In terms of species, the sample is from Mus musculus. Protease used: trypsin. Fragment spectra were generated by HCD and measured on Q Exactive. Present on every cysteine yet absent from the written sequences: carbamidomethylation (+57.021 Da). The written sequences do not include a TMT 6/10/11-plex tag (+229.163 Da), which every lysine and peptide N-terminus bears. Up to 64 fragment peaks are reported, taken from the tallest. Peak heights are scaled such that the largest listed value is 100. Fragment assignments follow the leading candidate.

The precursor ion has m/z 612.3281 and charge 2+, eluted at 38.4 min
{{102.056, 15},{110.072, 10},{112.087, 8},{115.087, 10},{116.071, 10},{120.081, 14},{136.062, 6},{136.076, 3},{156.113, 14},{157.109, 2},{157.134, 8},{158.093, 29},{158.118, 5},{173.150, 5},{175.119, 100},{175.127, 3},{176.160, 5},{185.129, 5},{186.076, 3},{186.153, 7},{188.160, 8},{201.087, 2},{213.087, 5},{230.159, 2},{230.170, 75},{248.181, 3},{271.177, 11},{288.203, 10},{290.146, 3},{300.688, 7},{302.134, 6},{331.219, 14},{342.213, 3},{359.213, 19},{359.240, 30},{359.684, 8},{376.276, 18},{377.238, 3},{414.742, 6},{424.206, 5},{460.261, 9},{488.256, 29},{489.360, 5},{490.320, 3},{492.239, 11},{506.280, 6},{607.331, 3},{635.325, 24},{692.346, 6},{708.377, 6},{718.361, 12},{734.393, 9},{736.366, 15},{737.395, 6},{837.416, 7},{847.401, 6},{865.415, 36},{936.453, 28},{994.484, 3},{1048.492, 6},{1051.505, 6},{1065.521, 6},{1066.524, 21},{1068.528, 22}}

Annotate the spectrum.
y1 at 175.119 | y2 at 288.203 | y3 at 359.240 | b1 at 359.213 | b2 at 488.256 | b3 at 635.325 | b4 at 736.366 | b5 at 865.415 | b6 at 936.453 | y1-H2O at 157.109 | y1-NH3 at 158.093 | y2-NH3 at 271.177 | y3-NH3 at 342.213 | b4-H2O at 718.361 | b5-H2O at 847.401 | a1 at 331.219 | a2 at 460.261 | a3 at 607.331 | a4 at 708.377 | a5 at 837.416 | int. AL-CO at 157.134 | int. AL at 185.129 | int. EA at 201.087 | int. TEA at 302.134 | imm. E at 102.056 | imm. R-NH3 at 112.087 | imm. F at 120.081 | tag ion at 230.170

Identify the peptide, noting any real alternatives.
EEFTEALR [0.90]

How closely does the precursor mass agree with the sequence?
Referenced to the computed m/z of 612.3271, the error is +1.6 ppm.

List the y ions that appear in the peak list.
y1, y2 and y3.